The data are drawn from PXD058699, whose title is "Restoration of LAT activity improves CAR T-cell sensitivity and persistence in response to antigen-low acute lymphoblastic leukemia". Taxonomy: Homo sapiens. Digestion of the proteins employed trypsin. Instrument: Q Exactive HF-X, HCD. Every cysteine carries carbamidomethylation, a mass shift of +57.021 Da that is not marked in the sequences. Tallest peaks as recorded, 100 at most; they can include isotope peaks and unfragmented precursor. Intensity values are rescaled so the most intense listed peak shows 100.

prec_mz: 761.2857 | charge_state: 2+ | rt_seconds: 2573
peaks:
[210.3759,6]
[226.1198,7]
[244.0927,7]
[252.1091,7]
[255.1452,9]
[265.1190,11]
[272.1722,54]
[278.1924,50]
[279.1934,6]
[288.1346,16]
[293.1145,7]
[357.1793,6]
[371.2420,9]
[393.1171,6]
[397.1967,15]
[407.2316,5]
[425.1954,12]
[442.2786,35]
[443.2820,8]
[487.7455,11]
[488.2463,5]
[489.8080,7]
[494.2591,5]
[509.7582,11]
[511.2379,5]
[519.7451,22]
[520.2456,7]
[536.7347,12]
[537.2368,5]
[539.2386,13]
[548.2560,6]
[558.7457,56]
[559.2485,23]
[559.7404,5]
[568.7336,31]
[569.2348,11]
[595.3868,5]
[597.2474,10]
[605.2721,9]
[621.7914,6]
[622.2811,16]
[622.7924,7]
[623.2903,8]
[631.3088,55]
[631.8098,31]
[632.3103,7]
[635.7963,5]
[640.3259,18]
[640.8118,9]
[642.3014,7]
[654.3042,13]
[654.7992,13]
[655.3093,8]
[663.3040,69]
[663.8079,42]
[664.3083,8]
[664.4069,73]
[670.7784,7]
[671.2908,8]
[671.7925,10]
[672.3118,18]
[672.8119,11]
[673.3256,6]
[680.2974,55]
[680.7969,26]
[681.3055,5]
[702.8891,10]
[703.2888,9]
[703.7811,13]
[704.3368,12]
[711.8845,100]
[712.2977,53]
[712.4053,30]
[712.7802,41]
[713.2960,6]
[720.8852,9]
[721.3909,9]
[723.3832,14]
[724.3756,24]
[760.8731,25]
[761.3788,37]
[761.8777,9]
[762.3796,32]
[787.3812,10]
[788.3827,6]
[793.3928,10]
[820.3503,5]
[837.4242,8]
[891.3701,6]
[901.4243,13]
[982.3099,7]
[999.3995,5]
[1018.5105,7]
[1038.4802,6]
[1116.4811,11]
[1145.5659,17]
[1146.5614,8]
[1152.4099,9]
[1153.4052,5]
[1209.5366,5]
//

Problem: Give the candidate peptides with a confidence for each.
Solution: T(ph)FGHNT(ph)M(ox)DAVPR
Reliability: high

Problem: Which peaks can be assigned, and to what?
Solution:
- y2-NH3, 255.1452
- y2, 272.1722
- b3-H3PO4, 288.1346
- y3, 371.2420
- b4-H3PO4, 425.1954
- y4, 442.2786
- y4 isotope, 443.2820
- y9-H3PO4 2+, 519.7451
- y9-H3PO4 2+ isotope, 520.2456
- y9-CH4SO 2+, 536.7347
- y9-CH4SO 2+ isotope, 537.2368
- b5-H3PO4, 539.2386
- y10-H3PO4 2+, 548.2560
- y9 2+, 568.7336
- y9 2+ isotope, 569.2348
- y10 2+, 597.2474
- y11-H3PO4 2+, 621.7914
- y11 2+, 670.7784
- y6, 704.3368
- precursor-H3PO4 2+, 712.2977
- y7-H3PO4, 787.3812
- y7-H3PO4 isotope, 788.3827
- y8-H3PO4, 901.4243
- b8-H3PO4, 982.3099
- y8, 999.3995
- y9-H3PO4, 1038.4802
- b10-H3PO4, 1152.4099
- b10-H3PO4 isotope, 1153.4052

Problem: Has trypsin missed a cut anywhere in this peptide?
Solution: No missed sites.

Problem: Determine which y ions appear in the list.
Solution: y2, y3, y4, y6, y8, y9, y10 and y11.

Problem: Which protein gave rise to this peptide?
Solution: Solute carrier family 12 member 2 (SLC12A2, P55011), residues 212 to 223.